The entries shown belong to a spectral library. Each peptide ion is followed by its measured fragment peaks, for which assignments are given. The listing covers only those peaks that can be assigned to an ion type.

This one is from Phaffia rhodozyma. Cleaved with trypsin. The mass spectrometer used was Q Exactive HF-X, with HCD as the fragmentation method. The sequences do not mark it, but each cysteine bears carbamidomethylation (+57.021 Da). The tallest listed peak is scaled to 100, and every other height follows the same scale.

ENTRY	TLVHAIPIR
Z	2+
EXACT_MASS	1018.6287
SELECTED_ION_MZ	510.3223
# M/Z  height  assignment
110.07  64  H immonium
158.09  6  y1-NH3
175.12  40  y1
185.16  21  int LV-CO
187.14  60  a2
209.10  12  int HA
209.14  7  int VH-CO
213.16  8  int LV
215.14  58  b2
237.13  14  int VH
308.17  9  int VHA
322.19  6  int HAI
350.22  30  int LVH
353.72  100  y6++
368.23  8  y3-NH3
385.26  26  y3
403.26  25  y7++
451.27  8  b4
498.34  31  y4
522.30  12  b5
569.38  83  y5
706.44  67  y6
805.50  30  y7
//
Estimated confidence: confident

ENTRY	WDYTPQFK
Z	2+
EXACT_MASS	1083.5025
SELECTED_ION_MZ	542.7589
# M/Z  height  assignment
120.08  24  F immonium
129.10  31  y1-H2O
130.09  10  y1-NH3
136.08  33  Y immonium
147.11  14  y1
159.09  100  W immonium
294.18  18  y2
302.11  13  b2
373.19  10  int PQF
519.29  57  y4
620.34  14  y5
783.40  19  y6
898.43  17  y7
//
Estimated confidence: confident